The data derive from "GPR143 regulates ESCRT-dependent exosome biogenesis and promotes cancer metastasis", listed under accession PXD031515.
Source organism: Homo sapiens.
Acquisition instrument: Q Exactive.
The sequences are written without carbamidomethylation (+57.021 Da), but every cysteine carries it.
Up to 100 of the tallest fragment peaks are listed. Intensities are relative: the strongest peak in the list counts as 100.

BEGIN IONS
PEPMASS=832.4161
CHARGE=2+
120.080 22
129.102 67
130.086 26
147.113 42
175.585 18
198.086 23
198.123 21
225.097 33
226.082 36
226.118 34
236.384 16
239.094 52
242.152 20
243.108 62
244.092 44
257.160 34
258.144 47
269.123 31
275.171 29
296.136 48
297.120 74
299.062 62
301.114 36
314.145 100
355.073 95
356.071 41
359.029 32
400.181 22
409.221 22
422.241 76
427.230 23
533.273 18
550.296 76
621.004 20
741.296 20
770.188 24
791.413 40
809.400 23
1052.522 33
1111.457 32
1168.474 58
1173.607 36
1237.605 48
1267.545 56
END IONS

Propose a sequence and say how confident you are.
QNALGQM(ox)QNIQFQK
ID confidence: 99%
Could also be: -

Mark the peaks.
147.11 is y1, 275.17 is y2, 422.24 is y3, 550.30 is y4, 1052.52 is y8, 1237.61 is y10, 243.11 is b2, 314.15 is b3, 427.23 is b4, 129.10 is y1-H2O, 130.09 is y1-NH3, 257.16 is y2-H2O, 258.14 is y2-NH3, 533.27 is y4-NH3, 1173.61 is y10-CH4SO, 225.10 is b2-H2O, 226.08 is b2-NH3, 296.14 is b3-H2O, 297.12 is b3-NH3, 409.22 is b4-H2O, 242.15 is internal IQ, 120.08 is imm. F

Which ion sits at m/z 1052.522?
The peak at m/z 1052.522 is the ion y8, which here means the last 8 residues (MQNIQFQK), charge 1+.

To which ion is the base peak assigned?
The peak at m/z 314.145 comes from b3, that is, the first 3 residues (QNA), charge 1+.

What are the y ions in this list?
y1, y2, y3, y4, y8 and y10.

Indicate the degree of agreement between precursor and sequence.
+1.7 ppm, based on a calculated m/z of 832.4147.